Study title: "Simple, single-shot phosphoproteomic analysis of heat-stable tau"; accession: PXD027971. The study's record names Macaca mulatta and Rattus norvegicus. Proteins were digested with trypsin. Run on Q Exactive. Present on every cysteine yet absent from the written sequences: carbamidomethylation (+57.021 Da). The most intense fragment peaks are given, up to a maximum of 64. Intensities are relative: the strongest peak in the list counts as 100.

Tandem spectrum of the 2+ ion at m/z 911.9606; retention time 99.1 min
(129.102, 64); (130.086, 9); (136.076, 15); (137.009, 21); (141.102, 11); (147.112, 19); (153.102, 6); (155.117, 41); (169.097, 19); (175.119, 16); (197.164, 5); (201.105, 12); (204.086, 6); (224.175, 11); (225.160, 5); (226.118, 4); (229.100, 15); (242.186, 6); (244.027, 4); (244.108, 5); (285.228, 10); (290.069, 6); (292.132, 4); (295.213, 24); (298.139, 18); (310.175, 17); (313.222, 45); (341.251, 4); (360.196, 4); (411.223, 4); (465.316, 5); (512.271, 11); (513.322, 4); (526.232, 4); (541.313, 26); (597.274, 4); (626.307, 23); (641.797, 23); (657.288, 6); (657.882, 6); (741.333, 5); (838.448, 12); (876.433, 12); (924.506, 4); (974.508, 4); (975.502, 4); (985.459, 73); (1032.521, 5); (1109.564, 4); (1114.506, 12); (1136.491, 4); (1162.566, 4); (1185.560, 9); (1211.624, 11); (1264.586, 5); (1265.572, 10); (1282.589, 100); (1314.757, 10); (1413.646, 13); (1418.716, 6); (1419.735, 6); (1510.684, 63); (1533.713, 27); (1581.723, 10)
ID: KLAPMPAEPFDNTTYK [90%]
Mods: none; Calculated mass: 1821.8971 Da; Bonds covered: 12 of 15; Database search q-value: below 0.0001; Species: Macaca mulatta; Observed mass: 1821.907 Da; Order not shown by the fragments: K1-L2, P6-A7, P9-F10
Peaks accounted for:
1282.59,y11
985.46,y8
129.10,y1-H2O
1510.68,y13
313.22,b3
541.31,b5
295.21,b3-H2O
641.80,y11++
626.31,y5
147.11,y1
169.10,internal AP
298.14,internal PAE
310.18,y2
229.10,internal PM
136.08,Y immonium
1413.65,y12
201.11,internal PM-CO
838.45,b8
1114.51,y9
141.10,internal AP-CO
512.27,y4
224.18,b2-H2O
285.23,a3
1581.72,y14
1265.57,y11-NH3
130.09,y1-NH3
242.19,b2
657.29,internal PAEPFD
741.33,y6
225.16,b2-NH3
1264.59,y11-H2O
526.23,internal PMPAE
411.22,y3
513.32,a5